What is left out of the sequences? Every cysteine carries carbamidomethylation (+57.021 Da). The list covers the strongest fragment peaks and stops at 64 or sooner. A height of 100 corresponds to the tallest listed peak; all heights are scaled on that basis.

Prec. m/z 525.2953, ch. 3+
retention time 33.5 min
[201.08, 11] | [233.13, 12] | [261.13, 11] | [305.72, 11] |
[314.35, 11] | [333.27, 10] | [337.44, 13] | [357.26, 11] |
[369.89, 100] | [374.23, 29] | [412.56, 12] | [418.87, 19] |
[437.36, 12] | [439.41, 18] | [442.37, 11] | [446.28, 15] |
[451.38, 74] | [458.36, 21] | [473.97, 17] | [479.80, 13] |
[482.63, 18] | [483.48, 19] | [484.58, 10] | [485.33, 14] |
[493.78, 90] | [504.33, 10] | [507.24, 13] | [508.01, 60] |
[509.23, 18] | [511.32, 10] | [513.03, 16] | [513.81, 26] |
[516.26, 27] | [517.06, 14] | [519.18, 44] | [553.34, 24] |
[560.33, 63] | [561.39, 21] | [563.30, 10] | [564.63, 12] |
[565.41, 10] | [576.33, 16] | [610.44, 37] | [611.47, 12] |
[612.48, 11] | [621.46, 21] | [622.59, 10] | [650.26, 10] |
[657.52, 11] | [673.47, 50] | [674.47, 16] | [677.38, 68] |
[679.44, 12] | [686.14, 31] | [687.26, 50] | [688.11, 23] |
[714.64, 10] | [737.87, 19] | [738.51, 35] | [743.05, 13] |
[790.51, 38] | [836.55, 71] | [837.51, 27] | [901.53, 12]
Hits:
  VTRPGVQYINIEGK (99%)
Mods: none | Chemical formula: C70H116N20O21 | Bonds covered: 11 of 13 | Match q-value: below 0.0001 | Neutral mass: 1572.864 Da
Interpreted peaks:
- y(3), 333.27
- y(4), 446.28
- y(5), 560.33
- y(6), 673.47
- y(6)++, 337.44
- y(7), 836.55
- y(7)++, 418.87
- y(12)++, 687.26
- b(3), 357.26
- b(5), 511.32
- b(6), 610.44
- b(6)++, 305.72
- b(7), 738.51
- b(7)++, 369.89
- b(8), 901.53
- b(8)++, 451.38
- b(9)++, 508.01
- b(11)++, 621.46
- b(12)++, 686.14
- b(13)++, 714.64
- b(4)-NH3, 437.36
- y(5) 13C, 561.39
- b(6) 13C, 611.47
- y(6) 13C, 674.47
- y(7) 13C, 837.51

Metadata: The sample under study is from Cutibacterium granulosum DSM 20700. For digestion, trypsin was used. Note that the data were acquired on Orbitrap Fusion Lumos with CID fragmentation. Expect fragment mass errors of up to 0.5 m/z.